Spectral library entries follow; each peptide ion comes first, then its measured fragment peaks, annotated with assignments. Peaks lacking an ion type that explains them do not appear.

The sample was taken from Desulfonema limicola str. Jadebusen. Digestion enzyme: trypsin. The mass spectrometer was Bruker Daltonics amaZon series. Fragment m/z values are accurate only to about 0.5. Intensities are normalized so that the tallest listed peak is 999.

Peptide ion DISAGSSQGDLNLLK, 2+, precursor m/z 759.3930
369.2 171 b4-H2O
373.4 213 y3
444.3 153 b5
487.5 229 y4
531.4 240 b6
645.5 824 y13 2+
746.5 193 b8
750.5 999 p-H2O 2+
772.7 200 y7
918.5 113 b10
969.8 193 y9-H2O
987.6 193 y9
1131.7 101 y11
1258.8 131 b13
1272.8 280 y13-NH3
1371.8 280 b14
1372.9 171 b14 M+1
Match confidence: 99%

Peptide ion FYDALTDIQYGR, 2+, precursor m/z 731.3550
283.2 132 a2
395.2 748 y3
426.3 208 b3
497.2 184 b4
523.4 951 y4
610.3 567 b5
636.6 331 y5
657.8 117 y11 2+
693.4 155 b6-H2O
711.6 235 b6
751.5 478 y6
826.5 93 b7
852.5 999 y7
939.5 561 b8
1067.6 319 b9
1068.6 88 b9 M+1
1151.7 213 y10
1230.8 303 b10
Match confidence: 99%

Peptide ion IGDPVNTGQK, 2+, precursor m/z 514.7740
171.1 77 b2
286.1 358 b3
363.4 45 y7-H2O 2+
429.9 425 y8 2+
433.2 59 y4
482.3 112 b5
505.9 198 p-H2O 2+
547.4 93 y5
596.3 21 b6
743.5 999 y7
858.6 102 y8
915.6 191 y9
916.6 16 y9 M+1
Match confidence: 99%